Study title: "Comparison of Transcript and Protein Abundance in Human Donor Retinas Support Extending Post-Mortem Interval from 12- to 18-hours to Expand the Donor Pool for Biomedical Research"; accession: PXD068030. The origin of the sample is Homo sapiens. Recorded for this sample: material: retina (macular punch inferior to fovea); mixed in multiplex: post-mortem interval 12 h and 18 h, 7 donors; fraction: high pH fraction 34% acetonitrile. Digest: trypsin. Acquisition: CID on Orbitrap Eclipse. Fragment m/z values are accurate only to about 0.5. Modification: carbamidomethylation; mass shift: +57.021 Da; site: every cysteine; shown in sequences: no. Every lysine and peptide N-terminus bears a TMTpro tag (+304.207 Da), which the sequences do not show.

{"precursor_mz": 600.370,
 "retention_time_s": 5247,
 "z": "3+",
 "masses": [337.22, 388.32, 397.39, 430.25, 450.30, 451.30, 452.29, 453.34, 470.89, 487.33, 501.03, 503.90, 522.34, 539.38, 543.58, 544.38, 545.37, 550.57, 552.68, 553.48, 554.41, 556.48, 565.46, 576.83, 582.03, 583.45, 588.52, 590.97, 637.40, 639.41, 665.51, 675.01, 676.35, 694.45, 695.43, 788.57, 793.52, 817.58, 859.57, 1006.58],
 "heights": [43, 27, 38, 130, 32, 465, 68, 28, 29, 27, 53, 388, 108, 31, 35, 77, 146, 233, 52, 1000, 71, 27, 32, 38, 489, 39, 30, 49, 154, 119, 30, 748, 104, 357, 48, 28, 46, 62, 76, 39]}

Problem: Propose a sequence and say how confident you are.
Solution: LSVAIAFVGDAK
Certainty: 99%

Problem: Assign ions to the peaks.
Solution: y5 2+ (397.39); b6 2+ (430.25); y1 (451.30); y1 13C (452.29); y6 2+ (470.89); b2-H2O (487.33); b7 2+ (503.90); y2 (522.34); b8-H2O 2+ (544.38); b8 2+ (553.48); b9 2+ (582.03); y3 (637.40); b11 2+ (675.01); y4-H2O (676.35); y4 (694.45); y4 13C (695.43); b5 (788.57); y5 (793.52); b6 (859.57); b7 (1006.58)

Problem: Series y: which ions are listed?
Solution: y1, y2, y3, y4, y5 and y6.

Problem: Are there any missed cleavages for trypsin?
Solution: It has none.